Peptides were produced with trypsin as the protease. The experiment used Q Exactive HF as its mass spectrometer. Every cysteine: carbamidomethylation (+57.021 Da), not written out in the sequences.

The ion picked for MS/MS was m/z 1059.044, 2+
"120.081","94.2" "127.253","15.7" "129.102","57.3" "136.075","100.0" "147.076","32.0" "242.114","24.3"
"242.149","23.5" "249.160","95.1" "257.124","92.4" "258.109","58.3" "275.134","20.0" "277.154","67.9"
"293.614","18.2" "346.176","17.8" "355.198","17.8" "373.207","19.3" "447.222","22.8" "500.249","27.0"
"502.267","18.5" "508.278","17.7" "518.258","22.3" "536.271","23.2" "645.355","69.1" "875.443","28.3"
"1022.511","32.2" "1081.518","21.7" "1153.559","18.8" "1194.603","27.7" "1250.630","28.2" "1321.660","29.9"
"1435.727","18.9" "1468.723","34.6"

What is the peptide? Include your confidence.
- YLSTALFADLFTEKELQQ [firm]

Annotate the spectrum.
y1 (147.076), y2 (275.134), y5 (645.355), y7 (875.443), y8 (1022.511), y10 (1250.630), y11 (1321.660), y12 (1468.723), b2 (277.154), b5 (536.271), y2-H2O (257.124), y2-NH3 (258.109), b3-H2O (346.176), b4-H2O (447.222), b5-H2O (518.258), a2 (249.160), a5 (508.278), int. LQ (242.149), int. LSTA (373.207), immonium F (120.081), immonium Y (136.075)

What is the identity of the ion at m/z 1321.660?
The signal at m/z 1321.660 corresponds to y11, namely the last 11 residues (ADLFTEKELQQ), charge 1+.